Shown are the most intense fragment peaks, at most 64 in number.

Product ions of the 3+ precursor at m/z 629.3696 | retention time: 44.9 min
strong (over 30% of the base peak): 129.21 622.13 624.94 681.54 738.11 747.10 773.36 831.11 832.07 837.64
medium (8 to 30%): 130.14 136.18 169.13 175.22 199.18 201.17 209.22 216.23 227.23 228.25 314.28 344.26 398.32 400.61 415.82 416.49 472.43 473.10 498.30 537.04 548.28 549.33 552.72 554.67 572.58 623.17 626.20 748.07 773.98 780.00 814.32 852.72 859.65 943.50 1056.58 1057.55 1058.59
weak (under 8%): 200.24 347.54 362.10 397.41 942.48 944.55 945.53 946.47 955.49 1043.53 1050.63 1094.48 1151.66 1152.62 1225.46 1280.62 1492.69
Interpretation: RTLPKPHLEAIVENLR, probability 75%
Labelled peaks: 175.22: y(1) | 814.32: y(7) | 1056.58: y(9) | 347.54: b(6)^2 | 415.82: b(7)^2 | 537.04: b(9)^2 | 572.58: b(10)^2 | 129.21: a(1) | 472.43: y(8)^2 or b(8)^2 | 943.50: y(8) or b(8)

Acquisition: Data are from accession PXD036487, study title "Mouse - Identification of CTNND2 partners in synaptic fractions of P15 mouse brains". Origin (species): Mus musculus. Sample conditions: strain: Swiss; material: brain synaptic membrane fraction; time: postnatal day 15. Proteolysis: trypsin. Run on Orbitrap Fusion, fragmented with HCD. Expect fragment mass errors of up to 0.5 m/z.